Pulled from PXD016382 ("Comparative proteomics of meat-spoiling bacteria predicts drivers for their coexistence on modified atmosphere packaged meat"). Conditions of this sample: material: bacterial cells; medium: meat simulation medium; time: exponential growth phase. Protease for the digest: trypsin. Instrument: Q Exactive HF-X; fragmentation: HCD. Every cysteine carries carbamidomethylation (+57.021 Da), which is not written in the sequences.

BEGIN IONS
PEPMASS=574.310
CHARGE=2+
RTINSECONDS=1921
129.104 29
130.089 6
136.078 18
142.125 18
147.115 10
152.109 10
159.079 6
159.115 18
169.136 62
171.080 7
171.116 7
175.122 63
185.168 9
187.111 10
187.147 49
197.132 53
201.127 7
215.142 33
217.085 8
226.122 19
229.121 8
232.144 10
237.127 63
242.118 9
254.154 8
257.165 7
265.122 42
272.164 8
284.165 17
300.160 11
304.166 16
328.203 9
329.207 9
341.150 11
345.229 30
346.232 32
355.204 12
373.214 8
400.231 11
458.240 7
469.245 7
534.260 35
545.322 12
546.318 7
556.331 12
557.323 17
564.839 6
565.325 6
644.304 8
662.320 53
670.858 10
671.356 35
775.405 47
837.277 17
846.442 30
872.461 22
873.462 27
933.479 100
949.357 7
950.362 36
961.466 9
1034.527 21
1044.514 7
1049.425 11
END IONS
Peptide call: LTSALQTEER
Estimated probability: 99%
Alternatives: none
Chemical formula: C47H82N14O19
Matched intensity: 44%
Bond coverage: 8 of 9
Neutral mass: 1146.605 Da
Assignments: 175.12 = y1, 304.17 = y2, 534.26 = y4, 662.32 = y5, 775.41 = y6, 846.44 = y7, 933.48 = y8, 1034.53 = y9, 215.14 = b2, 373.21 = b4, 644.30 = y5-H2O, 458.24 = y8-H2O++, 197.13 = b2-H2O, 284.17 = b3-H2O, 355.20 = b4-H2O, 187.15 = a2, 159.08 = internal SA, 254.15 = internal SAL-H2O, 272.16 = internal SAL